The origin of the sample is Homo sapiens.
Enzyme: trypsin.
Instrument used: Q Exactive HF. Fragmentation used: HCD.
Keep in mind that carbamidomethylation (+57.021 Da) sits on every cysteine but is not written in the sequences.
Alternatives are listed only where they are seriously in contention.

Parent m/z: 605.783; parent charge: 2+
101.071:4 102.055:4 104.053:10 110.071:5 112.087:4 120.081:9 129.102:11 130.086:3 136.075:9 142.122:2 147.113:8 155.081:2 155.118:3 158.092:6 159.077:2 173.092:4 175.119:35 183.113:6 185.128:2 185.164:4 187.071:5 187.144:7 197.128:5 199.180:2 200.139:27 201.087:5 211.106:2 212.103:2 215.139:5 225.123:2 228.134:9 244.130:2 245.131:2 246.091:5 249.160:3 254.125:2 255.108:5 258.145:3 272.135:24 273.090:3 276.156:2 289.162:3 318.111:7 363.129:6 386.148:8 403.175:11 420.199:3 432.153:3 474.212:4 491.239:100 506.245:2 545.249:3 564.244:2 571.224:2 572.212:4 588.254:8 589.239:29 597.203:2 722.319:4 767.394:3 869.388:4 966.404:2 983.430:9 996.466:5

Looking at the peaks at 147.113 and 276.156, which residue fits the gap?
Here the gap is 129.043, a match for glutamate (E) with its residue mass of 129.043.

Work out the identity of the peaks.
{"y1+ +K": 147.11, "y2+ +E": 276.16, "y4+ +TE": 506.25, "y6+ +DT": 722.32, "y7+ +F": 869.39, "y8+ +N": 983.43, "b2+ +NL": 228.13, "y1-H2O+": 129.10, "y1-NH3+": 130.09, "y2-H2O+": 258.15, "y8-NH3+": 966.40, "b2-NH3+": 211.11, "a2+": 200.14, "Imm-E": 102.06, "Imm-F": 120.08}

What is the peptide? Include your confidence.
NLNFDTTEEK
Match confidence: 99%